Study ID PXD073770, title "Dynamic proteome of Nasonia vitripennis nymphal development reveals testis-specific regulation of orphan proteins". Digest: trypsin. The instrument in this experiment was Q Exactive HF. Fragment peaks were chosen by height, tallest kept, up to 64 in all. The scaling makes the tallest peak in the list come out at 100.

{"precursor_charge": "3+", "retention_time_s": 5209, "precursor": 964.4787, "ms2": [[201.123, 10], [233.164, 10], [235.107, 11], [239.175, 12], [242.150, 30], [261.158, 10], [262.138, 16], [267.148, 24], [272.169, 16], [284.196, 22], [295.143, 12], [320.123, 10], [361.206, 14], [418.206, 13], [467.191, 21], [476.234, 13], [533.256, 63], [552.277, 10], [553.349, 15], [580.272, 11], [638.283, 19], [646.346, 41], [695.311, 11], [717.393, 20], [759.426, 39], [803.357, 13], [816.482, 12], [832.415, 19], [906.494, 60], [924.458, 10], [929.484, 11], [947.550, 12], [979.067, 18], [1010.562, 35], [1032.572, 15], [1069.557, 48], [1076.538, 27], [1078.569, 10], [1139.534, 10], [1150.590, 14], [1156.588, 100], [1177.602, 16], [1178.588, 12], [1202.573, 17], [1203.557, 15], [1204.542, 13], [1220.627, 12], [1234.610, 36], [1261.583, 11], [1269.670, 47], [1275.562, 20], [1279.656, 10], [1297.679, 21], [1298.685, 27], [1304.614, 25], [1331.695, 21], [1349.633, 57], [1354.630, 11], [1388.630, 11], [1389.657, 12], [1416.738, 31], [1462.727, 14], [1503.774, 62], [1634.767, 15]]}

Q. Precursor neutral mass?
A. The m/z less the proton mass (1.00728), all multiplied by 3, is 2890.414 Da.

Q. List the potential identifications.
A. LAVSC(cam)DESGKNNISFLSYFLLGDVDK (confidence 99%)

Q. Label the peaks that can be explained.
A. 1156.59 [y10], 533.26 [y5], 1503.77 [y13], 906.49 [y8], 1069.56 [y9], 1269.67 [y11], 646.35 [y6], 759.43 [y7], 1416.74 [y12], 1304.61 [y23^2], 284.20 [b3], 1275.56 [b12], 638.28 [b12^2], 262.14 [y2], 361.21 [y3], 476.23 [y4], 803.36 [b15-17^2], 1389.66 [y25^2], 235.11 [SF internal], 1388.63 [b13], 233.16 [FL-28 internal], 201.12 [IS internal], 261.16 [FL internal]